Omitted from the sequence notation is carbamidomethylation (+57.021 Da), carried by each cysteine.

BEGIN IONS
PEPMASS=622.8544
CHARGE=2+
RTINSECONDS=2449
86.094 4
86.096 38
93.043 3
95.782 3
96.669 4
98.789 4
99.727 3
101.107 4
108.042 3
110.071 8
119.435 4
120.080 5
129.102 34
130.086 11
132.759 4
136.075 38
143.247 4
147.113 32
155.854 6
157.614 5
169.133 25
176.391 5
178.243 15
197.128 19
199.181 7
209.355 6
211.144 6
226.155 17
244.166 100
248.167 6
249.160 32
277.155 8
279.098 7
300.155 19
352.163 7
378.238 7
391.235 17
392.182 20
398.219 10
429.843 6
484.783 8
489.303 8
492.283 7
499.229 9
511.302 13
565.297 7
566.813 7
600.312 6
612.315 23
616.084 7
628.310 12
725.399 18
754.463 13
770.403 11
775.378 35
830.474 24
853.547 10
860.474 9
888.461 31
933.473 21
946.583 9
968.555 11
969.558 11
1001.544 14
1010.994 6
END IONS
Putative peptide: LYDVHFIIPK
How sure: very strong
Theoretical neutral mass: 1243.6965 Da; Backbone bonds with an ion: 8 of 9; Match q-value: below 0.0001; Measured neutral mass: 1243.694 Da; Order not fixed by the main ion series: L1-Y2
Matched peaks: y1 = 147.113; y2 = 244.166; y6 = 754.463; y8 = 968.555; y8++ = 484.783; b2 = 277.155; b3 = 392.182; b5 = 628.310; b6 = 775.378; b7 = 888.461; b8 = 1001.544; y1-H2O = 129.102; y1-NH3 = 130.086; y2-H2O = 226.155; a2 = 249.160; a5 = 600.312; IP internal = 211.144; YD internal = 279.098; DVH internal = 352.163; HFI internal = 398.219; DVHF internal = 499.229; HFII internal = 511.302; immonium L/I = 86.096; immonium K = 101.107; immonium H = 110.071; immonium F = 120.080; immonium Y = 136.075; y8 iso1 = 969.558

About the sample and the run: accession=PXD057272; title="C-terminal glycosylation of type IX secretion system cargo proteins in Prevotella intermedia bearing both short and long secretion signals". Sample: Prevotella intermedia ATCC 25611 = DSM 20706. Sample details: strain: ATCC 25611; medium: brain-heart infusion and tryptic soy broth with hemin, vitamin K and cysteine; time: 24 h growth. Proteolysis: trypsin. The instrument was Orbitrap Fusion Lumos.